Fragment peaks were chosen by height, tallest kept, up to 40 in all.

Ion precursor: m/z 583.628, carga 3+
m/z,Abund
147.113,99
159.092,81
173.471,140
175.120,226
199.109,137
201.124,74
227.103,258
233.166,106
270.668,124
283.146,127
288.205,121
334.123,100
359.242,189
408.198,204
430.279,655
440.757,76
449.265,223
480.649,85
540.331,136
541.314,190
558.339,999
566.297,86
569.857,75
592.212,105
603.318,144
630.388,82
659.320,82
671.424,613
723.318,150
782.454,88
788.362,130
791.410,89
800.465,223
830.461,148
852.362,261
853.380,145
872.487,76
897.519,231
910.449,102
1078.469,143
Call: LFM[+15.9949]WEEPEIQAALR
Chance of being right: 99%
Modifications: oxidation on M3 | Chemical formula: C80H121N19O23S | Measured neutral mass: 1747.862 Da
Ion assignments: 159.092: immonium W, 175.120: y1, 199.109: int(EP-CO), 227.103: int(EP), 233.166: a2, 288.205: y2, 334.123: int(M[+15.9949]W), 359.242: y3, 408.198: b3, 430.279: y4, 449.265: y8 2+, 541.314: y5-NH3, 558.339: y5, 592.212: int(M[+15.9949]WEE), 659.320: b5-CH4SO, 671.424: y6, 723.318: b5, 782.454: y7-H2O, 788.362: b6-CH4SO, 800.465: y7, 852.362: b6, 897.519: y8, 1078.469: b8

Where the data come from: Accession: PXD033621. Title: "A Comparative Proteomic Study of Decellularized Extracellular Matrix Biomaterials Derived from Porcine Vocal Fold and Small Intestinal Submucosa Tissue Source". Sample: Sus scrofa. Digest: trypsin. Which instrument? Orbitrap Fusion.